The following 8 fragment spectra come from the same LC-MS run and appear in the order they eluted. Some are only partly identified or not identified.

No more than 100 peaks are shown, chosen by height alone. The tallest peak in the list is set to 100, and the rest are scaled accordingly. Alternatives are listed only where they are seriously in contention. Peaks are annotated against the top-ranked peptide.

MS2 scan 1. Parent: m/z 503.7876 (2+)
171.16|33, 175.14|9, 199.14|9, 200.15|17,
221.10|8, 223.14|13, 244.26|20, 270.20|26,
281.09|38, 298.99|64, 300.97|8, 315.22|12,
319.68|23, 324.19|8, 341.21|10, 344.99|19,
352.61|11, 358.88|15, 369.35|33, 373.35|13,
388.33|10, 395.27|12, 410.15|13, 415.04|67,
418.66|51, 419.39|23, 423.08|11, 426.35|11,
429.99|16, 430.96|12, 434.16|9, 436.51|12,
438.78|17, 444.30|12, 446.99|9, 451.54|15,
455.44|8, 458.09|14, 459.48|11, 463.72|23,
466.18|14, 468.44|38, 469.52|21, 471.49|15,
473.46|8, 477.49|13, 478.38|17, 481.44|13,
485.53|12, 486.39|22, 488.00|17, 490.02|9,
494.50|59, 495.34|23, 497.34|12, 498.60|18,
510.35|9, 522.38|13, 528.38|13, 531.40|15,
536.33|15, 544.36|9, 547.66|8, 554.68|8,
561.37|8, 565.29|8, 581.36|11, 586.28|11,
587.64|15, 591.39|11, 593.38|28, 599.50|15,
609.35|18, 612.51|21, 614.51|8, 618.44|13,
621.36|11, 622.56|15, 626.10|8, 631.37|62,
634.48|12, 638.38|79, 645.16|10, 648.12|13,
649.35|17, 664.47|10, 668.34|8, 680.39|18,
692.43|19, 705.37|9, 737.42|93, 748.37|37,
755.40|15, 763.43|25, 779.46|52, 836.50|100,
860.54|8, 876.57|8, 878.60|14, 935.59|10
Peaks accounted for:
| m/z | ion |
|---|---|
| 244.26 | y2+ +PK |
| 315.22 | y3+ +A |
| 444.30 | y4+ +E |
| 638.38 | y5+ +H(cam) |
| 737.42 | y6+ +V |
| 836.50 | y7+ +V |
| 418.66 | y7++ |
| 935.59 | y8+ +V |
| 468.44 | y8++ |
| 171.16 | b2+ +AV |
| 270.20 | b3+ +V |
| 692.43 | b6+ +VH(cam)E |
| 763.43 | b7+ +A |
| 860.54 | b8+ +P |
| 621.36 | y5-NH3+ |
| 369.35 | b4+ or y6++ |
| 494.50 | p-H2O++ |
Candidates: {"AVVVH(cam)EAPK": "75%"}
Neutral mass: 1005.561 Da

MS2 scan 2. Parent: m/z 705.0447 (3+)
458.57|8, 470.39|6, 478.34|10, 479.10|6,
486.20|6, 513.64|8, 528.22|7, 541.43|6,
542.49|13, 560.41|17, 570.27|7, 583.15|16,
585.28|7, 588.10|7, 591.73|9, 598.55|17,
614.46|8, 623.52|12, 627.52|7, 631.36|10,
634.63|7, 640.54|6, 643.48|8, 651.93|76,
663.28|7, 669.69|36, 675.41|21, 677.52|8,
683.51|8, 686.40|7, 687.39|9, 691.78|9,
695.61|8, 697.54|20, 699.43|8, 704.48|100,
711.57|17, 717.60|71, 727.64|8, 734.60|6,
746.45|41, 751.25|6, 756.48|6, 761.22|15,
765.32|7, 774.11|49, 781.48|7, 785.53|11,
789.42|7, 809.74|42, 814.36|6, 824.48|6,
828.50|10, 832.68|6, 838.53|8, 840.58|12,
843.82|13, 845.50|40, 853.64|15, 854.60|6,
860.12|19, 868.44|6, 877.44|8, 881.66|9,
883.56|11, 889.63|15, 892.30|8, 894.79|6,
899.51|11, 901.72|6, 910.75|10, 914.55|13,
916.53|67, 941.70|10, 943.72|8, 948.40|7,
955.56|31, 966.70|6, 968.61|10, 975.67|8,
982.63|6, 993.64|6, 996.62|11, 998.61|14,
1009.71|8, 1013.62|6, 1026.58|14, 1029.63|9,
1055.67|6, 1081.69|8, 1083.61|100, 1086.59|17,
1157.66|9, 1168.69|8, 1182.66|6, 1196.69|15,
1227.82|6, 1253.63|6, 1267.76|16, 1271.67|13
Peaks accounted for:
| m/z | ion |
|---|---|
| 560.41 | y4+ |
| 675.41 | y5+ +D |
| 746.45 | y6+ +A |
| 845.50 | y7+ +V |
| 916.53 | y8+ +A |
| 1029.63 | y9+ +I |
| 1086.59 | y10+ +G |
| 1157.66 | y11+ +A |
| 470.39 | b4+ |
| 711.57 | b7+ +GAL |
| 840.58 | b8+ +E |
| 955.56 | b9+ +D |
| 478.34 | b9++ |
| 1026.58 | b10+ +A |
| 1083.61 | b11+ +G |
| 542.49 | b11++ |
| 1196.69 | b12+ +I |
| 1267.76 | b13+ +A |
| 828.50 | y7-NH3+ |
| 899.51 | y8-NH3+ |
Candidates: {"TRVIGALEDAGIAVADFHTR at M+1": "99%"}
Neutral mass: 2112.112 Da (M+1 peak) | Order not fixed by the main ion series: T1-I4, G5-L7, F17-R20

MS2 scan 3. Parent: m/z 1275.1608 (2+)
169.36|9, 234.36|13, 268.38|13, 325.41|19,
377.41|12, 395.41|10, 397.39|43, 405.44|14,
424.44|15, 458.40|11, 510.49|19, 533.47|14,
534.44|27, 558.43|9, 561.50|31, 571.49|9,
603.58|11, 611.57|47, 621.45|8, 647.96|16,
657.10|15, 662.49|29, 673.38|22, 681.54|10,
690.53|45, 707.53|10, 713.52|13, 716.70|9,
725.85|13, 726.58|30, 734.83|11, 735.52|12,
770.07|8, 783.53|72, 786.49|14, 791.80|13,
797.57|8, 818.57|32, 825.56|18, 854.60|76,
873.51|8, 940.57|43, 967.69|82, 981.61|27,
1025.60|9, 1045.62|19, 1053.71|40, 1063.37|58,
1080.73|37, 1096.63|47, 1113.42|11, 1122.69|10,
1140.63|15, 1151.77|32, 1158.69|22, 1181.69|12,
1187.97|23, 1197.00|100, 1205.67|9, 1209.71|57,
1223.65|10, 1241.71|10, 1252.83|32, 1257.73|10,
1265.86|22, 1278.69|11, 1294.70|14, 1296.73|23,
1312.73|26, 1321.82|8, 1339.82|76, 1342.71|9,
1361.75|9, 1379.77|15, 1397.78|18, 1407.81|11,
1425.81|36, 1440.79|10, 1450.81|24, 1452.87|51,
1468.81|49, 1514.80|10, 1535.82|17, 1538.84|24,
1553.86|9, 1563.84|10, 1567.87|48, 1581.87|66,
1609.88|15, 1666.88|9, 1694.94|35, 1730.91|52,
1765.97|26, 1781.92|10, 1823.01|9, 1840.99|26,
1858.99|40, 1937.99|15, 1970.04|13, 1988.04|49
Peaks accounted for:
| m/z | ion |
|---|---|
| 234.36 | y2+ +SK |
| 397.39 | y3+ +Y |
| 510.49 | y4+ +L |
| 611.57 | y5+ +T |
| 726.58 | y6+ +D |
| 783.53 | y7+ +G |
| 854.60 | y8+ +A |
| 967.69 | y9+ +L |
| 1080.73 | y10+ +I |
| 1151.77 | y11+ +A |
| 1252.83 | y12+ +T |
| 1339.82 | y13+ +S |
| 1452.87 | y14+ +I |
| 1567.87 | y15+ +D |
| 1730.91 | y16+ +Y |
| 1858.99 | y17+ +Q |
| 1988.04 | y18+ +E |
| 1063.37 | y19++ +H |
| 1197.00 | y22++ +PAV |
| 325.41 | b4+ |
| 424.44 | b5+ +V |
| 561.50 | b6+ +H |
| 690.53 | b7+ +E |
| 818.57 | b8+ +Q |
| 981.61 | b9+ +Y |
| 1096.63 | b10+ +D |
| 1209.71 | b11+ +I |
| 1296.73 | b12+ +S |
| 1397.78 | b13+ +T |
| 1468.81 | b14+ +A |
| 1581.87 | b15+ +I |
| 1694.94 | b16+ +L |
| 1765.97 | b17+ +A |
| 1823.01 | b18+ +G |
| 1937.99 | b19+ +D |
| 1321.82 | y13-H2O+ |
| 1278.69 | b12-H2O+ |
| 1379.77 | b13-H2O+ |
| 1450.81 | b14-H2O+ |
| 1563.84 | b15-H2O+ |
| 533.47 | a6+ |
| 662.49 | a7+ |
| 1181.69 | a11+ |
| 1440.79 | a14+ |
| 1265.86 | p-H2O++ |
Candidates: {"GVPAVHEQYDISTAILAGDTLYSK at M+1": "90%"}
Neutral mass: 2548.307 Da (M+1 peak) | Order not fixed by the main ion series: G1-V2, P3-A4, S23-K24

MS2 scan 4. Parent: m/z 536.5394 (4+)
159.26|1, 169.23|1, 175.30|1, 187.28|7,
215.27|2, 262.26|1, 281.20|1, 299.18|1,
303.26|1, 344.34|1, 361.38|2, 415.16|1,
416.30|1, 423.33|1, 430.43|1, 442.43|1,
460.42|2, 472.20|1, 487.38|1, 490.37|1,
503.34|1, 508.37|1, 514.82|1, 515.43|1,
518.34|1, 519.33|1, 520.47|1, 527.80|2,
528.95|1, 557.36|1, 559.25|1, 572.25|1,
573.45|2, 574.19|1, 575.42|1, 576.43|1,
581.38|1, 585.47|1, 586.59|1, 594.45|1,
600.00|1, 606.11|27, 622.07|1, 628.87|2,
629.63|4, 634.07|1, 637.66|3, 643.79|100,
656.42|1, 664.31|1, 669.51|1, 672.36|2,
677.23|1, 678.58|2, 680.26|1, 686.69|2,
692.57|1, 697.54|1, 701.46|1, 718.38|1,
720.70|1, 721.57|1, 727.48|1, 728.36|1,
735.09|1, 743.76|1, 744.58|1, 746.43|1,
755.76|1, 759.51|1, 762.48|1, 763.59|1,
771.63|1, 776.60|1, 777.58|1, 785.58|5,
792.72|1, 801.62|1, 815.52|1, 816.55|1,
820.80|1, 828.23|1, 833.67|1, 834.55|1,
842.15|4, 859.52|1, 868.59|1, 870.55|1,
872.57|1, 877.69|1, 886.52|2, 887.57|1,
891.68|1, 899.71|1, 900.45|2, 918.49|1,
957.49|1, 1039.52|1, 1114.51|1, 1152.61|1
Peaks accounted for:
| m/z | ion |
|---|---|
| 361.38 | y3+ +VSR |
| 628.87 | y10++ |
| 606.11 | y15+++ |
| 643.79 | y16+++ +I |
| 785.58 | b13++ |
| 842.15 | b14++ +L |
| 187.28 | a2+ |
Candidates: {"DVIGRDDDLDRLWLVVSR at M+1": "99%"}
Neutral mass: 2142.128 Da (M+1 peak) | Order not fixed by the main ion series: D1-V2, G4-D8, L9-W13, V16-R18

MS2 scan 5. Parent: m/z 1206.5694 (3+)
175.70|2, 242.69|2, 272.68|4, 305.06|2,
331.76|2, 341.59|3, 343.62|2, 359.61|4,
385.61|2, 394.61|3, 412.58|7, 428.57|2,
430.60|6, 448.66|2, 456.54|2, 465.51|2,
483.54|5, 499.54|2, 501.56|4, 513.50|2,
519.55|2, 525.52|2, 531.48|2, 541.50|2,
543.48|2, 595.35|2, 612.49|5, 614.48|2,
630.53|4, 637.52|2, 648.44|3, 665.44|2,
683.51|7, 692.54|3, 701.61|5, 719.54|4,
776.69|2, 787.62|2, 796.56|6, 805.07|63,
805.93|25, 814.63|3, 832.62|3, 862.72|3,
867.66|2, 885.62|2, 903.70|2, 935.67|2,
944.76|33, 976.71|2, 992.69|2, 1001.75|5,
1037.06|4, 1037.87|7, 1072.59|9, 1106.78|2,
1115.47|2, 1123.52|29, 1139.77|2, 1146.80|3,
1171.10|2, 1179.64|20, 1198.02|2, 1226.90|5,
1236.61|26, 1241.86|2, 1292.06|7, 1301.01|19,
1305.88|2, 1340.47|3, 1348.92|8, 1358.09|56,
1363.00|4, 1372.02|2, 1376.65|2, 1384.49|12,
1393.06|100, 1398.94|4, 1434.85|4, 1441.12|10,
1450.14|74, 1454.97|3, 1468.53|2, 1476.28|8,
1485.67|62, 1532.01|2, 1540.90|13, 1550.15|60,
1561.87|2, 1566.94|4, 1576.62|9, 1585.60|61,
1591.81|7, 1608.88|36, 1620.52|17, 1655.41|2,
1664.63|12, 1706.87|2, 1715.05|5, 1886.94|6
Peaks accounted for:
| m/z | ion |
|---|---|
| 976.71 | y8+ |
| 1139.77 | y9+ +Y |
| 1608.88 | y13+ |
| 805.07 | y13++ |
| 1886.94 | y15+ +YD |
| 1001.75 | y16++ +D |
| 1037.06 | y17++ +A |
| 1072.59 | y18++ +A |
| 1123.52 | y19++ +T |
| 1179.64 | y20++ +I |
| 1236.61 | y21++ +L |
| 1301.01 | y22++ +E |
| 1358.09 | y23++ +N(deam) |
| 1450.14 | y25++ +LA |
| 1485.67 | y26++ +A |
| 1550.15 | y27++ +E |
| 1585.60 | y28++ +A |
| 1664.63 | y30++ +SA |
| 648.44 | b7+ |
| 1591.81 | y13-NH3+ |
| 1384.49 | y24-H2O++ |
| 1441.12 | y25-H2O++ |
| 1576.62 | y28-H2O++ |
Candidates: {"STTSAAEALAN(deam)ELITAADYDPERSYSISQKEER": "70%", "STTSAAEALANELITAADYDPERSYSISQKEER at M+1": "10%"}
The 1 Da shift has two readings: isotope or deamidation.
Neutral mass: 3616.686 Da

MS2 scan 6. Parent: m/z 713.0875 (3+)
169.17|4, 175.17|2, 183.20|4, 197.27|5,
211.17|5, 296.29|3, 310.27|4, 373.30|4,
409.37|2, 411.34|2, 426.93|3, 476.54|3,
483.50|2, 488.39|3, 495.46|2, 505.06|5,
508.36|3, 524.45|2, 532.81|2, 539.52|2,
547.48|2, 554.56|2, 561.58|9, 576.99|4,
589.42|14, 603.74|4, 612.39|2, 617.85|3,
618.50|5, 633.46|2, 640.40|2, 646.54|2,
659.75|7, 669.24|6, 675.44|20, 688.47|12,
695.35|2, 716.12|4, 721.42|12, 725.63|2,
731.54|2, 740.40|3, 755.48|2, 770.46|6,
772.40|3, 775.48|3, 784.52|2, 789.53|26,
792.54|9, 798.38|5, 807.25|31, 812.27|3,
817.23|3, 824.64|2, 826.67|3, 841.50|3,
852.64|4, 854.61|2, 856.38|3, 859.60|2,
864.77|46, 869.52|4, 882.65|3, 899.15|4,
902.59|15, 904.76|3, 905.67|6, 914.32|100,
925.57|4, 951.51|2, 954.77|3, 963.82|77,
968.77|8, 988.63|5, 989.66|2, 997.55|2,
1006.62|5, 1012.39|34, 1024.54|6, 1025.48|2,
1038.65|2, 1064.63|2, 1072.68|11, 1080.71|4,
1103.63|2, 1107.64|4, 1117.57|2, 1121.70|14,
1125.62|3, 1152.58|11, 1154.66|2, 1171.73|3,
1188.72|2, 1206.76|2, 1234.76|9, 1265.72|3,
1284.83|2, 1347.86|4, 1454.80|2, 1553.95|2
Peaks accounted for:
| m/z | ion |
|---|---|
| 175.17 | y1+ +R |
| 373.30 | y3+ +VV |
| 488.39 | y4+ +D |
| 589.42 | y5+ +T |
| 688.47 | y6+ +V |
| 789.53 | y7+ +T |
| 902.59 | y8+ +L |
| 508.36 | y9++ +I |
| 1072.68 | y10+ +G |
| 1171.73 | y11+ +V |
| 1284.83 | y12+ +L |
| 721.42 | y13++ +R |
| 807.25 | y15++ +GD |
| 864.77 | y16++ +D |
| 914.32 | y17++ +V |
| 963.82 | y18++ +V |
| 1012.39 | y19++ +P |
| 675.44 | y19+++ |
| 211.17 | b2+ +LP |
| 310.27 | b3+ +V |
| 409.37 | b4+ +V |
| 524.45 | b5+ +D |
| 852.64 | b8+ +GDR |
| 1064.63 | b10+ +LV |
| 1121.70 | b11+ +G |
| 561.58 | b11++ |
| 1234.76 | b12+ +I |
| 1347.86 | b13+ +L |
| 882.65 | b17++ |
| 183.20 | a2+ |
Candidates: {"LPVVDGDRLVGILTVTDVVR at M+1": "99%"}
Neutral mass: 2136.241 Da (M+1 peak) | Order not fixed by the main ion series: G6-D7

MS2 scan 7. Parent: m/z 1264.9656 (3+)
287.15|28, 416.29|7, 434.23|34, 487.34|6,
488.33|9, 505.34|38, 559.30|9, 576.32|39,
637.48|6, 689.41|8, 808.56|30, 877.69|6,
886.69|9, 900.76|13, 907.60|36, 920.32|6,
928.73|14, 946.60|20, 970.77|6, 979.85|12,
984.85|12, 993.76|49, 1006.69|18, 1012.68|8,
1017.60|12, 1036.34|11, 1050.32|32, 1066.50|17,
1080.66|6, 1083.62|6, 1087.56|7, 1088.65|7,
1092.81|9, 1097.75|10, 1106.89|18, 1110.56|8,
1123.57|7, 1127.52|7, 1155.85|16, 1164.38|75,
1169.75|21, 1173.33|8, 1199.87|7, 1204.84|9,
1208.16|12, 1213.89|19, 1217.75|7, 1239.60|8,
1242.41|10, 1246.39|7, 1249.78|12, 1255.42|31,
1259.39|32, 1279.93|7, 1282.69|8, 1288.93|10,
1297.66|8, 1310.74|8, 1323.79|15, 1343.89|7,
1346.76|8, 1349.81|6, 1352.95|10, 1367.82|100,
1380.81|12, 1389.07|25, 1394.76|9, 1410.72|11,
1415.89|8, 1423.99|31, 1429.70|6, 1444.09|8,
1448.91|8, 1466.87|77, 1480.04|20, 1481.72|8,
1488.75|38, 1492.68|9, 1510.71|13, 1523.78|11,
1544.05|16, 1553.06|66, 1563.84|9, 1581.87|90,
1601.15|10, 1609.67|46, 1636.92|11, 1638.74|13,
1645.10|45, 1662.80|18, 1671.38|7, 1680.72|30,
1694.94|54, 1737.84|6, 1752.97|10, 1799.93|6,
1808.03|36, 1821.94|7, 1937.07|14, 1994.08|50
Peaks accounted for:
| m/z | ion |
|---|---|
| 637.48 | y5+ |
| 808.56 | y7+ +GN |
| 907.60 | y8+ +V |
| 1006.69 | y9+ +V |
| 1169.75 | y10+ +Y |
| 1367.82 | y12+ +TP |
| 1466.87 | y13+ +V |
| 1581.87 | y14+ +D |
| 1694.94 | y15+ +L |
| 1808.03 | y16+ +L |
| 1937.07 | y17+ +E |
| 1994.08 | y18+ +G |
| 1066.50 | y19++ +H |
| 1288.93 | y23++ |
| 1389.07 | y25++ +AE |
| 1423.99 | y26++ +A |
| 1488.75 | y27++ +E |
| 1553.06 | y28++ +K |
| 1609.67 | y29++ +L |
| 1645.10 | y30++ +A |
| 1680.72 | y31++ +A |
| 287.15 | b2+ +D(cam)N |
| 434.23 | b3+ +F |
| 505.34 | b4+ +A |
| 576.32 | b5+ +A |
| 689.41 | b6+ +L |
| 946.60 | b8+ +KE |
| 1017.60 | b9+ +A |
| 1088.65 | b10+ +A |
| 1217.75 | b11+ +E |
| 1346.76 | b12+ +E |
| 1662.80 | b15+ +TTN |
| 1799.93 | b16+ +H |
| 900.76 | b16++ |
| 993.76 | b18++ +GE |
| 1050.32 | b19++ +L |
| 1106.89 | b20++ +L |
| 1164.38 | b21++ +D |
| 1213.89 | b22++ +V |
| 1444.09 | b26++ |
| 1249.78 | y11-NH3+ |
| 1349.81 | y12-H2O+ |
| 1448.91 | y13-H2O+ |
| 1563.84 | y14-H2O+ |
| 1279.93 | y23-H2O++ |
| 1480.04 | y27-H2O++ |
| 1544.05 | y28-H2O++ |
| 1671.38 | y31-H2O++ |
| 416.29 | b3-H2O+ |
| 487.34 | b4-H2O+ |
| 488.33 | b4-NH3+ |
| 559.30 | b5-NH3+ |
| 1429.70 | b13-H2O+ |
| 1097.75 | b20-H2O++ |
| 1204.84 | b22-H2O++ |
| 1259.39 | p-H2O+++ |
Candidates: {"D(cam)NFAALKEAAEETTNHGELLDVTPYVVGNSVYLR": "65%"}
Neutral mass: 3791.875 Da

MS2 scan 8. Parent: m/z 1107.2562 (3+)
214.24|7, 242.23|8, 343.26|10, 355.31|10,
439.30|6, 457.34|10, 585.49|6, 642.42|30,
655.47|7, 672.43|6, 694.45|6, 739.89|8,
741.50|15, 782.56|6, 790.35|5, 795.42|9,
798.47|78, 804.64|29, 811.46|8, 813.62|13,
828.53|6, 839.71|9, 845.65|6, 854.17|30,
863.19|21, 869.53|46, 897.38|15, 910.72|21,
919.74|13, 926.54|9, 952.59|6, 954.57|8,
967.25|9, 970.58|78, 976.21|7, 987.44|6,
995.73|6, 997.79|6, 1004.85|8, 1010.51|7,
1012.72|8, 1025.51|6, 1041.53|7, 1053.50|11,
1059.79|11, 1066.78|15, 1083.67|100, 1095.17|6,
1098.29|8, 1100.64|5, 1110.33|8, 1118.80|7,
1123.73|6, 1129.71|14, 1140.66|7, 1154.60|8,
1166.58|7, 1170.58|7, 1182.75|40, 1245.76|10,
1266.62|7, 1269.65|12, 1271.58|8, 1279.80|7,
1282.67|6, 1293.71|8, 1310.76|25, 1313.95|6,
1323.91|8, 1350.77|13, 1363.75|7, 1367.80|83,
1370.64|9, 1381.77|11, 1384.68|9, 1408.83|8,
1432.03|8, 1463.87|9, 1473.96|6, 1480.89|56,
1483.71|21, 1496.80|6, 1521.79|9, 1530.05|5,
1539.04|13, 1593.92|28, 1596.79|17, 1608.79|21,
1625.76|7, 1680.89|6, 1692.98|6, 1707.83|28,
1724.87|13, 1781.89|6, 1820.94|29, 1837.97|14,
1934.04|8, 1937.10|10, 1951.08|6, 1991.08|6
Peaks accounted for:
| m/z | ion |
|---|---|
| 343.26 | y3+ +PAR |
| 457.34 | y4+ +N |
| 585.49 | y5+ +Q |
| 642.42 | y6+ +G |
| 741.50 | y7+ +V |
| 798.47 | y8+ +G |
| 869.53 | y9+ +A |
| 970.58 | y10+ +T |
| 1083.67 | y11+ +L |
| 1182.75 | y12+ +V |
| 1310.76 | y13+ +Q |
| 1367.80 | y14+ +G |
| 1480.89 | y15+ +L |
| 1593.92 | y16+ +I |
| 1692.98 | y17+ +V |
| 1937.10 | y19+ +DE |
| 1245.76 | y24++ |
| 1323.91 | y26++ +GV |
| 1432.03 | y28++ +DT |
| 1539.04 | y30++ +LT |
| 242.23 | b2+ +QL |
| 355.31 | b3+ +L |
| 672.43 | b6+ +TDT |
| 828.53 | b8+ +GV |
| 1282.67 | b12+ |
| 1381.77 | b13+ +V |
| 1496.80 | b14+ +D |
| 1625.76 | b15+ +E |
| 813.62 | b15++ |
| 1724.87 | b16+ +V |
| 863.19 | b16++ |
| 1837.97 | b17+ +I |
| 919.74 | b17++ |
| 1951.08 | b18+ +L |
| 976.21 | b18++ |
| 1004.85 | b19++ +G |
| 952.59 | y10-H2O+ |
| 1293.71 | y13-NH3+ |
| 1350.77 | y14-NH3+ |
| 1463.87 | y15-NH3+ |
| 1530.05 | y30-H2O++ |
| 655.47 | b6-NH3+ |
| 811.46 | b8-NH3+ |
| 1363.75 | b13-H2O+ |
| 1608.79 | b15-NH3+ |
| 1707.83 | b16-NH3+ |
| 854.17 | b16-H2O++ |
| 1820.94 | b17-NH3+ |
| 1934.04 | b18-NH3+ |
| 967.25 | b18-H2O++ |
| 1991.08 | b19-NH3+ |
| 995.73 | b19-H2O++ |
| 1059.79 | b20-H2O++ |
| 214.24 | a2+ |
| 910.72 | b17-H2O++ or y27-H2O+++ |
| 1100.64 | p-H2O+++ |
Candidates: {"QLLTDTGVTSEHVDEVILGQVLTAGVGQNPAR at M+2": "99%"}
Neutral mass: 3318.747 Da (M+2 peak) | Order not fixed by the main ion series: Q1-L2, D5-T6, G7-V8, T9-H12, P30-R32

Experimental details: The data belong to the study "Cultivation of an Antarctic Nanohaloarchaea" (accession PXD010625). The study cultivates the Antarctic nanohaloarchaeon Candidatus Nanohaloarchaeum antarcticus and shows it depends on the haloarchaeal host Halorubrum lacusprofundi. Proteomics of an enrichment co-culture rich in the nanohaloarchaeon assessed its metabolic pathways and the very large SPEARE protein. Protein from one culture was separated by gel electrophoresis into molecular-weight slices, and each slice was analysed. Sample details: run type: fraction series; organism: Candidatus Nanohaloarchaeum antarcticus with Halorubrum lacusprofundi (enrichment co-culture); material: cells (whole cell protein extract); extract: SDS-PAGE gel slice, in-gel trypsin digest; fraction: gel slice below 52 kDa. Enzyme: trypsin. The mass spectrometer was Orbitrap Fusion Lumos. Fragments were measured at unit resolution, so match them within 0.5 m/z.